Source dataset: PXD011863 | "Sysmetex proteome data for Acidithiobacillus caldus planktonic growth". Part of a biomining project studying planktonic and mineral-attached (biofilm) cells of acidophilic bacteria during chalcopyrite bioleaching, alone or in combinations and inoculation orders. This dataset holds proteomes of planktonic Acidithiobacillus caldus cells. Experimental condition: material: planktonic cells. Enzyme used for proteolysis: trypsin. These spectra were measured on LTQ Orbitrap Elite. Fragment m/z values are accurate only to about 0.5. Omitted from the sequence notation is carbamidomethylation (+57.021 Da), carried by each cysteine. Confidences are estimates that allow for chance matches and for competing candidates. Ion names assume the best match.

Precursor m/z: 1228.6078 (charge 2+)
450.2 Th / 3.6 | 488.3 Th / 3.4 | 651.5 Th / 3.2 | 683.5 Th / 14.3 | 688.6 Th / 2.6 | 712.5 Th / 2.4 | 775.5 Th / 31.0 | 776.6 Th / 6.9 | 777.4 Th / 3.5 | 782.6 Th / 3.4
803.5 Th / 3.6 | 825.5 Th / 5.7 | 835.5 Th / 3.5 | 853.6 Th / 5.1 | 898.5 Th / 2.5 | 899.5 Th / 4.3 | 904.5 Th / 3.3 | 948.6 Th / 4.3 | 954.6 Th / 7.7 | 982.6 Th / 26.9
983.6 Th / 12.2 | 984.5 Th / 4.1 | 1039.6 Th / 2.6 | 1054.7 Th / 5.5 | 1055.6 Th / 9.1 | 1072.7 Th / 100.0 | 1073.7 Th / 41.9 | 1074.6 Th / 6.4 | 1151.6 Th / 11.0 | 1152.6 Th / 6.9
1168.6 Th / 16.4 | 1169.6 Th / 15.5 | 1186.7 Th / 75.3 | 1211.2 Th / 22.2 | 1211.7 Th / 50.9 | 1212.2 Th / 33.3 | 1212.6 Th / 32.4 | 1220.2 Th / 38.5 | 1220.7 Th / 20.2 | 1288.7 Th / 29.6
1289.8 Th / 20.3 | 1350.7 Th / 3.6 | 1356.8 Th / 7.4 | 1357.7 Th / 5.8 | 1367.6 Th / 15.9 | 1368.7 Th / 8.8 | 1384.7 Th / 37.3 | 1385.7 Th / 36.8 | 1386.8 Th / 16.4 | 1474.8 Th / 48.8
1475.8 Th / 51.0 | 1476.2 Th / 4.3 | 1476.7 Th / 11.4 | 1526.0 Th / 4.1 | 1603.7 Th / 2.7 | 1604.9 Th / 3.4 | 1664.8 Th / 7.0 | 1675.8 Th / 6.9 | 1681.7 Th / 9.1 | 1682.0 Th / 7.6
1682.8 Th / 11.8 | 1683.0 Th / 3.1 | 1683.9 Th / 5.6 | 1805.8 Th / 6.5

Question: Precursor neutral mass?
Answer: Take the m/z, subtract 1.00728, multiply what remains by 2, and you get 2455.201 Da.

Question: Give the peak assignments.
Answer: 488.3 -> y4 | 688.6 -> y6 +TV | 775.5 -> y7 +S | 904.5 -> y8 +E | 1072.7 -> y10 +PA | 1288.7 -> y12 +SE | 1474.8 -> y14 +GE | 1603.7 -> y15 +E | 1805.8 -> y17 +MA | 651.5 -> b6 | 782.6 -> b7 +M | 853.6 -> b8 +A | 982.6 -> b9 +E | 1039.6 -> b10 +G | 1168.6 -> b11 +E | 1384.7 -> b13 +SE | 1681.7 -> b16 +PAE | 1054.7 -> y10-H2O | 1055.6 -> y10-NH3 | 835.5 -> b8-H2O | 1151.6 -> b11-NH3 | 1367.6 -> b13-NH3 | 1664.8 -> b16-NH3 | 825.5 -> a8 | 954.6 -> a9 | 1356.8 -> a13 | 776.6 -> y7 isotope | 983.6 -> b9 isotope | 1073.7 -> y10 isotope | 1152.6 -> b11-NH3 isotope | 1289.8 -> y12 isotope | 1368.7 -> b13-NH3 isotope | 1385.7 -> b13 isotope | 1475.8 -> y14 isotope

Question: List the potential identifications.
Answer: NRGLPIMAEGESEPAESTVAELR, very strong